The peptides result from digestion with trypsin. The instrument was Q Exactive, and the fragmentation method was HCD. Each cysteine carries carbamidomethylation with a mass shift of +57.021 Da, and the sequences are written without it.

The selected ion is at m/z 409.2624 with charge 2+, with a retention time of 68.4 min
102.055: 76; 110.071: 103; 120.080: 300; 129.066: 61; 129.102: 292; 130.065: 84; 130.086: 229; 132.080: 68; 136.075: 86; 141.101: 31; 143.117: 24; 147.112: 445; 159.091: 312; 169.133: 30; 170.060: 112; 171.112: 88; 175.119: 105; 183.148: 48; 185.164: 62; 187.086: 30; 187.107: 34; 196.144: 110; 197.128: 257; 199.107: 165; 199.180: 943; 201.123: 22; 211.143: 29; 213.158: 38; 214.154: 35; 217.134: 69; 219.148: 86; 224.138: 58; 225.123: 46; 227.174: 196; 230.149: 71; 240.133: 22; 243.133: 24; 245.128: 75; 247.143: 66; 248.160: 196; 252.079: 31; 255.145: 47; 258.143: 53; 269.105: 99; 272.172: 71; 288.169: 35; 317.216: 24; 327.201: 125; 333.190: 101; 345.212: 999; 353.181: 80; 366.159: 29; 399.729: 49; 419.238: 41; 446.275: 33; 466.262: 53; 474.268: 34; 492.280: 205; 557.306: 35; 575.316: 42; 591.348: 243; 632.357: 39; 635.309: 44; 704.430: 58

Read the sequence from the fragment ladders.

In neutral form, the 2+ precursor at m/z 409.2624 has a mass of 816.510 Da.

y series, read from the C-terminus, starting from water plus a proton (19.018):
y1 147.112: +128.094 = K
y2 248.160: +101.048 = T
y3 345.212: +97.052 = P
y4 492.280: +147.068 = F
y5 591.348: +99.068 = V
y6 704.430: +113.082 = L/I
From the last y ion up to MH+: 113.09 = L/I

Match: LIVFPTK, calculated mass 816.511 Da. The masses do not tell L from I, so that choice is not read from the ladders.

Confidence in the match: 99%
Ions assigned:
ion	m/z
immonium F	120.080
y1-H2O	129.102
y1-NH3	130.086
y1	147.112
PT-CO internal	171.112
IV-CO internal	185.164
PT internal	199.107
a2	199.180
IV internal	213.158
FP-CO internal	217.134
VF-CO internal	219.148
b2	227.174
y2-H2O	230.149
FP internal	245.128
VF internal	247.143
y2	248.160
y3-H2O	327.201
y3	345.212
y4-H2O	474.268
y4	492.280
y5	591.348
y6	704.430